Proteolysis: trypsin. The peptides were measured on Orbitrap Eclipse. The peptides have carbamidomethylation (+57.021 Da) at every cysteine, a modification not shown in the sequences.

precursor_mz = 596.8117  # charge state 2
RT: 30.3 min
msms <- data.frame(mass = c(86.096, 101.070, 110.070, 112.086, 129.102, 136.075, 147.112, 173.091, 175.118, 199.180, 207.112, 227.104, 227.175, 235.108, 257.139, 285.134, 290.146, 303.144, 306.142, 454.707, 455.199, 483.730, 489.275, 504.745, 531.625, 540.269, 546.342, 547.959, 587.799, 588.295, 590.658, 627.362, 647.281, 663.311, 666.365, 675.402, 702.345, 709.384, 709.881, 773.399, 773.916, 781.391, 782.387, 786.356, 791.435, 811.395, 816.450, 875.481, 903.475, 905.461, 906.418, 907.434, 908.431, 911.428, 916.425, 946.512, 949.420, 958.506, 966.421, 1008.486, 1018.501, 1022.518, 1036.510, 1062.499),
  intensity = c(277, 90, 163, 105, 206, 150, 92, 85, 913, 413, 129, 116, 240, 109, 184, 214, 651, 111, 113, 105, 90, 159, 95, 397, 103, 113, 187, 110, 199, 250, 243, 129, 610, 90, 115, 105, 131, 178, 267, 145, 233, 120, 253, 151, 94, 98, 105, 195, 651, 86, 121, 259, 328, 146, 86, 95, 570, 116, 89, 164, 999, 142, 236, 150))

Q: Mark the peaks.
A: 175.12 y(1); 290.15 y(2); 647.28 y(5); 483.73 y(7)^2; 540.27 y(8)^2; 227.18 b(2); 546.34 b(4); 903.48 b(7); 1018.50 b(8); 786.36 y(6)-17; 949.42 y(7)-17; 1062.50 y(8)-17; 199.18 a(2); 875.48 a(7); 587.80 precursor-18^2; 588.30 precursor-17^2; 86.10 immonium L/I; 112.09 immonium R-17; 136.08 immonium Y

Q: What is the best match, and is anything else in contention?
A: {"LLYRPMEDR": "99%"}

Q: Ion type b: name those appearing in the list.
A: b2, b4, b7 and b8.

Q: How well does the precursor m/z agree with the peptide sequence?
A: Error in ppm: +1.5 (calculated m/z 596.8108).